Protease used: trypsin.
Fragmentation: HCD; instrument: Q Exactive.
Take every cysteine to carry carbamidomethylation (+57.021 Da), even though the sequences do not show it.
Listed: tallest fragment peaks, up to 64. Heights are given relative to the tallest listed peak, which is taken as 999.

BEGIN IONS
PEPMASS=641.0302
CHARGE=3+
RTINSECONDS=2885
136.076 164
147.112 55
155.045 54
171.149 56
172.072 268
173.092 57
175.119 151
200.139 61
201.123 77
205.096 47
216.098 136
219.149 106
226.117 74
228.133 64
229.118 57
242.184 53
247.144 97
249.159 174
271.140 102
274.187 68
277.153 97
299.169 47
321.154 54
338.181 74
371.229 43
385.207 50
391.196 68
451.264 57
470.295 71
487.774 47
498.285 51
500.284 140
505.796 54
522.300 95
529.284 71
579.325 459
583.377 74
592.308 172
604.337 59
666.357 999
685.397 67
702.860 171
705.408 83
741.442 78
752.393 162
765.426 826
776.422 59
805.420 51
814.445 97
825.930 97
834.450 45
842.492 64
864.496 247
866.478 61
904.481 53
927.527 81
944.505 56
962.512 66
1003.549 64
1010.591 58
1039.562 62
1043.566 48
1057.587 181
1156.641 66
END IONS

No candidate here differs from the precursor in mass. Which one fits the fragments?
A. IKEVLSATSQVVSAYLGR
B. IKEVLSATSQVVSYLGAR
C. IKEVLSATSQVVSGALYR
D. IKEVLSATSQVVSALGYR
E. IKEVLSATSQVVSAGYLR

Candidate C. Matched b and y ions by option: 14 for A, 14 for B, 17 for C, 15 for D and 15 for E.

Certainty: firm
Fragment annotation: 175.12 [y1] | 338.18 [y2] | 451.26 [y3] | 522.30 [y4] | 579.33 [y5] | 666.36 [y6] | 765.43 [y7] | 864.50 [y8] | 904.48 [y17 2+] | 242.18 [b2] | 371.23 [b3] | 470.30 [b4] | 583.38 [b5] | 741.44 [b7] | 842.49 [b8] | 1057.59 [b10] | 529.28 [b10 2+] | 1156.64 [b11] | 321.15 [y2-NH3] | 487.77 [y9-H2O 2+] | 1039.56 [b10-H2O] | 173.09 [int AT] | 200.14 [int QV-CO] | 201.12 [int LS] | 216.10 [int SQ] | 228.13 [int QV] | 229.12 [int EV] | 249.16 [int LY-CO] | 277.15 [int LY] | 136.08 [immonium Y]